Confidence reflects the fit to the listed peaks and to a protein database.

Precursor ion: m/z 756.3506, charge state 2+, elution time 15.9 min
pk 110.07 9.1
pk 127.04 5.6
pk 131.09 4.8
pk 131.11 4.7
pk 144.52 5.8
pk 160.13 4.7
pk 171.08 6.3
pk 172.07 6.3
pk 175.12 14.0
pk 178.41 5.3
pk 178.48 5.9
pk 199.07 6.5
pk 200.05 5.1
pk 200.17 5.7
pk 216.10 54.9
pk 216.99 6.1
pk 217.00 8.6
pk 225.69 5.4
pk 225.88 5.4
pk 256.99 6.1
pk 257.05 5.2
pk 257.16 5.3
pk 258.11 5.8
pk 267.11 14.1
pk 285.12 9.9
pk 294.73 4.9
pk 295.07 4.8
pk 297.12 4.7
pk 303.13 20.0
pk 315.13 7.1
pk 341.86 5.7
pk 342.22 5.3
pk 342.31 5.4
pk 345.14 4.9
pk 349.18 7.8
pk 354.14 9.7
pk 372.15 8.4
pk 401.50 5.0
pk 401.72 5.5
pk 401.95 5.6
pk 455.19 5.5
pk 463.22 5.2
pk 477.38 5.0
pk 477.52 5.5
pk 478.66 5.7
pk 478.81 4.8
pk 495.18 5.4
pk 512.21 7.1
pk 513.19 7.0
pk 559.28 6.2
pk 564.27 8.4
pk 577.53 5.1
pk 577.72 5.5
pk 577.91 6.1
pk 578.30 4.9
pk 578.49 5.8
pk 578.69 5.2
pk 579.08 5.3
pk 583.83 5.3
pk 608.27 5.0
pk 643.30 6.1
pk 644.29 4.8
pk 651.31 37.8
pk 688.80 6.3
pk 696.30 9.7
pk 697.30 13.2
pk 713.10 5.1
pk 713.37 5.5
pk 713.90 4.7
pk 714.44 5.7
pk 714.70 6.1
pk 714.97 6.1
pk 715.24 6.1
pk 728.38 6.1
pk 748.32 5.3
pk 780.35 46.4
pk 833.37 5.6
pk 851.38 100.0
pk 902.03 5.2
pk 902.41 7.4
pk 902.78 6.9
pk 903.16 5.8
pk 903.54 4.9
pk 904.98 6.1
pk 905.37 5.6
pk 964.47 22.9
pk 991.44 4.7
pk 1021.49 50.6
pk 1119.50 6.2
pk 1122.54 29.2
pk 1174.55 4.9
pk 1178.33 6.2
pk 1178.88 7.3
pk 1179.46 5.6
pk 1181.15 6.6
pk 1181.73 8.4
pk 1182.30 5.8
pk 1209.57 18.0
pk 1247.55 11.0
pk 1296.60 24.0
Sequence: TNSSTGIAESTNSSR
Confidence: secure
PTMs: none
Formula: C57H98N20O28
Monoisotopic mass: 1510.6859 Da
Error: +0.5 ppm
Matched intensity: 50%
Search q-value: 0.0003
Precursor neutral mass: 1510.687 Da
Stretches of unproven order: T1-N2
Annotated peaks:
851.38 → y8
216.10 → b2
1021.49 → y10
780.35 → y7
651.31 → y6
1122.54 → y11
1296.60 → y13
964.47 → y9
303.13 → b3
1209.57 → y12
175.12 → y1
285.12 → b3-H2O
372.15 → b4-H2O
564.27 → y5
349.18 → y3
199.07 → b2-NH3
643.30 → b7-H2O
833.37 → y8-H2O
463.22 → y4
644.29 → b7-NH3

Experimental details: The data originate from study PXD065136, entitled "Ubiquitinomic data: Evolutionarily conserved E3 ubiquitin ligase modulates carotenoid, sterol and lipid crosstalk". Material from Phaffia rhodozyma was analysed. Sample conditions: strain: CBS 6938; material: cells; time: 12 h culture; extract: K-ε-GG ubiquitin remnant peptide enrichment. The protease here was trypsin. The instrument in this experiment was Q Exactive HF-X; ions were fragmented by HCD.